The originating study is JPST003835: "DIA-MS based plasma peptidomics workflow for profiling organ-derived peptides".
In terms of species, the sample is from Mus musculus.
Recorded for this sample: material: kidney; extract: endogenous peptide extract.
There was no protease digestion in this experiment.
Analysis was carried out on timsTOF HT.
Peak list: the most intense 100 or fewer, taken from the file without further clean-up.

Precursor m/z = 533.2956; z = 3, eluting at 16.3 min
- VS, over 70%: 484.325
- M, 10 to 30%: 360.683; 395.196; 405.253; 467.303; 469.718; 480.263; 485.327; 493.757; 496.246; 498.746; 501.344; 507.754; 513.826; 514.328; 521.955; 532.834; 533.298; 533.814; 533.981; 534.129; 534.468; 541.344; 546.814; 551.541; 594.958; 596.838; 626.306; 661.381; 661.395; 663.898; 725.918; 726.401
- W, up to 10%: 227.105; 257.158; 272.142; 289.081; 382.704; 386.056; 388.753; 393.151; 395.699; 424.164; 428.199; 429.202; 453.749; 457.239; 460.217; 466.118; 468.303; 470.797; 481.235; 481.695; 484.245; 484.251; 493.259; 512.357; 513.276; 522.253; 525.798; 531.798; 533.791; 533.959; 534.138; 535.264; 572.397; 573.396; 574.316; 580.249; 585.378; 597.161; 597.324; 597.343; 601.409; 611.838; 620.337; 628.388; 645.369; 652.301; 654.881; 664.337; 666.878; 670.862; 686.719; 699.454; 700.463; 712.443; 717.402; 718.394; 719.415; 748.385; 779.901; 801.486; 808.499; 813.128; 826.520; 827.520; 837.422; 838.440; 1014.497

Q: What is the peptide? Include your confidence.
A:
  FEKTHEQLTPLVR: confident, 99%

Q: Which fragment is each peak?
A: 257.158 = y2-NH3; 405.253 = y7-NH3^2; 467.303 = y4-NH3; 468.303 = y4-NH3 iso1; 484.325 = y4; 485.327 = y4 iso1; 498.746 = b8-NH3^2; 533.298 = prec^3; 546.814 = y9^2; 585.378 = y5; 597.324 = y10^2; 626.306 = b5-NH3; 661.381 = y11^2; 717.402 = y12-NH3^2; 725.918 = y12^2; 808.499 = y7-H2O; 826.520 = y7; 827.520 = y7 iso1

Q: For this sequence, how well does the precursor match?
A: Calculation gives m/z 533.2947, hence an error of +1.6 ppm.

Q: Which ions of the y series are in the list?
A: y4, y5, y7, y9, y10, y11 and y12.

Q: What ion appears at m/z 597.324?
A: Ion y10^2 is the peak at m/z 597.324: the last 10 residues (THEQLTPLVR), charge 2+.

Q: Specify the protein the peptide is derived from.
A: Apolipoprotein A-II (Apoa2, P09813), residues 65 to 77.